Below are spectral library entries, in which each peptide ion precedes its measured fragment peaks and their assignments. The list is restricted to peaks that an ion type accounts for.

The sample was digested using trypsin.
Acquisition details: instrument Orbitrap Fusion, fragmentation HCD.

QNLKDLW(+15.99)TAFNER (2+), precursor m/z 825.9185
175.118|3098 y1
225.099|1592 b2-H2O
226.083|1300 b2-NH3
243.109|2943 b2
356.193|1343 b3
565.266|1379 y4
581.307|1525 b5-H2O
582.288|2547 b5-NH3
636.300|1658 y5
695.376|1609 b6-NH3
712.393|1164 b6
737.356|3012 y6
816.909|6561 prec-H2O++
817.407|9979 prec-NH3++
921.420|10000 y7-H2O
939.428|5072 y7
1034.501|1529 y8-H2O
1052.515|5295 y8
1167.543|7967 y9
1295.639|3036 y10
1408.726|1520 y11
Estimated confidence: 90%

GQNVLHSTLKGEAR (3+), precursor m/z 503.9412
110.071|5781 imm(H)
169.061|6118 b2-NH3
175.119|3123 y1
186.087|7324 b2
186.123|3550 int(KG)
214.118|2810 int(NV)
246.156|5649 y2
251.150|3132 int(LH)
283.103|2053 b3-NH3
300.129|2095 b3
431.241|1989 y8++
432.219|7529 y4
464.261|1055 int(NVLH)
490.767|2983 y9-H2O++
499.772|8765 y9++
547.305|1370 y10-H2O++
556.315|6567 y10++
560.314|4456 y5
605.850|2664 y11++
654.361|1810 y12-NH3++
662.868|6270 y12++
673.400|1605 y6
774.445|3347 y7
861.477|10000 y8
998.537|4233 y9
Estimated confidence: 99%

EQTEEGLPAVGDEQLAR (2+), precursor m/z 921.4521
175.119|335 y1
231.097|337 int(TE)
240.097|469 b2-H2O
241.081|181 b2-NH3
258.108|406 b2
316.115|256 int(EEG)
341.146|521 b3-H2O
417.160|307 int(TEEG)
470.188|324 b4-H2O
528.275|194 y10++
599.229|203 b5-H2O
616.342|643 y5
656.251|483 b6-H2O
669.336|204 y13-NH3++
674.265|233 b6
759.351|216 a7
769.332|418 b7-H2O
787.344|264 b7
788.389|1471 y7
887.457|498 y8
912.453|304 prec-H2O++
958.495|256 y9
1038.521|277 y10-NH3
1055.546|10000 y10
1168.635|398 y11
1225.651|1569 y12
1354.698|864 y13
1483.750|346 y14
1584.781|463 y15
Estimated confidence: 99%

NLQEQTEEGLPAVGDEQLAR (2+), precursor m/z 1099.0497
175.118|638 y1
200.139|647 a2
228.134|538 b2
246.156|358 y2
258.108|615 int(QE)
356.192|738 b3
485.237|700 b4
487.297|359 y4
616.343|1008 y5
697.315|379 b6-NH3
788.389|2109 y7
887.458|714 y8
958.490|352 y9
1012.431|329 b9-NH3
1029.438|371 b9
1055.546|10000 y10
1090.042|791 prec-H2O++
1090.534|1645 prec-NH3++
1125.518|429 b10-NH3
1142.538|388 b10
1168.637|705 y11
1225.653|2405 y12
1354.699|1420 y13
1483.740|1038 y14
1584.786|1458 y15
1712.831|580 y16
1841.898|725 y17
Estimated confidence: 99%